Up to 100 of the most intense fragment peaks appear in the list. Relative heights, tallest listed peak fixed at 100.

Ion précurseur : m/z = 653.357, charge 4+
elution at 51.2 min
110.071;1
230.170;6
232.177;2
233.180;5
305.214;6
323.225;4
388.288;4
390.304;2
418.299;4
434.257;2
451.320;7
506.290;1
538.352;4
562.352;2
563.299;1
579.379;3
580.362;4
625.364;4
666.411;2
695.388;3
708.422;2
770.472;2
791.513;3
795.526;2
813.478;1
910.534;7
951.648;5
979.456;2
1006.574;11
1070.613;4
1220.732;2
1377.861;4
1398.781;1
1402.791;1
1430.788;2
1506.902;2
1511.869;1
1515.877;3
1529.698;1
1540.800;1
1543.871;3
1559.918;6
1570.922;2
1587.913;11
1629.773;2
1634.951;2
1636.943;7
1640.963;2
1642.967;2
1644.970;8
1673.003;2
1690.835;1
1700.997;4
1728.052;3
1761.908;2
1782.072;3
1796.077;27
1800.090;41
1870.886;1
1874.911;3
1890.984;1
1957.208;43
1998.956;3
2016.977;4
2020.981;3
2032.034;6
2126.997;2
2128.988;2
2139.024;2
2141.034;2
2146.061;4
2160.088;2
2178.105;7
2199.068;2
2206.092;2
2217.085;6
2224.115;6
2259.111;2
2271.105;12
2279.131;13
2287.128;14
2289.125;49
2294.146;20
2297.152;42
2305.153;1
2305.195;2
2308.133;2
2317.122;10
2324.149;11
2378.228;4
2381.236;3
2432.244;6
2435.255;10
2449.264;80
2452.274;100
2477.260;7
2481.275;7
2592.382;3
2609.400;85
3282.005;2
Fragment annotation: no ion series assigned
Top candidate: none found

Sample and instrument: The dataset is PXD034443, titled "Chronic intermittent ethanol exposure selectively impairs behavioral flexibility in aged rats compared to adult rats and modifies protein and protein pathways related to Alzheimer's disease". Taxonomy: Rattus norvegicus. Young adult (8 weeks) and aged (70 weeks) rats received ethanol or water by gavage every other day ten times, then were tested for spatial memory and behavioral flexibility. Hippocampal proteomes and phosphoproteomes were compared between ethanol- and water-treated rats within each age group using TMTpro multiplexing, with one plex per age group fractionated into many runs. The sample: material: hippocampus; time: aged (70 weeks old at start); tmt mix: ethanol gavage and water gavage rats; fraction: 12. Proteolytic enzyme: trypsin. Analysis was carried out on Q Exactive HF.